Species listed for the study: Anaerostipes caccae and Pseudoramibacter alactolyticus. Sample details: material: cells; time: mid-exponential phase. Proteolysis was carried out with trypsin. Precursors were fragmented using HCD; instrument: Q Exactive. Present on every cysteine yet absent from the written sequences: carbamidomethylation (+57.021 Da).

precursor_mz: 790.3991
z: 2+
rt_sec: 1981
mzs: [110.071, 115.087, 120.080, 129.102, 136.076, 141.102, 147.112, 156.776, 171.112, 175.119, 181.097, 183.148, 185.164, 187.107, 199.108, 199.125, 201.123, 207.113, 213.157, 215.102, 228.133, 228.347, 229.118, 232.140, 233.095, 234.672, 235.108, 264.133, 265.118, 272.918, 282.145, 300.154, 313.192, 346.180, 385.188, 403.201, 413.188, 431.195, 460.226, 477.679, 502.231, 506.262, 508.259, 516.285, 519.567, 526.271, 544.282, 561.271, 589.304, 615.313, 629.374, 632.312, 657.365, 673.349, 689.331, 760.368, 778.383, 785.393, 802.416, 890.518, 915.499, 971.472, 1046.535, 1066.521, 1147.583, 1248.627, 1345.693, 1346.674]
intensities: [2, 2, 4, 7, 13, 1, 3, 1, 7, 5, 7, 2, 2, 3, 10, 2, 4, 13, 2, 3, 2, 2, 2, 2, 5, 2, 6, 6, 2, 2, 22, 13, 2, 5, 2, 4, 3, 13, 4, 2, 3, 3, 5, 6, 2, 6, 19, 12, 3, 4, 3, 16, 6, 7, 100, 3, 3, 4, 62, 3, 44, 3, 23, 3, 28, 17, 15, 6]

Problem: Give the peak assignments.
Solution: 136.08 = immonium Y | 171.11 = int(IG) | 175.12 = y1 | 181.10 = int(PT-H2O) | 199.11 = int(PT) | 207.11 = a2 | 232.14 = y2 | 233.10 = int(TM) | 235.11 = b2 | 282.15 = int(PTT-H2O) | 300.15 = int(PTT) | 346.18 = y3 | 431.20 = int(PTTM) | 460.23 = y4 | 544.28 = int(PTTML) | 561.27 = y5 | 632.31 = y6 | 657.37 = int(PTTMLI) | 673.35 = y13(2+) | 689.33 = y7 | 760.37 = b7-H2O | 778.38 = b7 | 785.39 = y8-NH3 | 802.42 = y8 | 915.50 = y9 | 1046.54 = y10 | 1147.58 = y11 | 1248.63 = y12 | 1345.69 = y13

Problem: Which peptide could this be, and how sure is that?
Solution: YAPTTMLIGATNNGR 0.99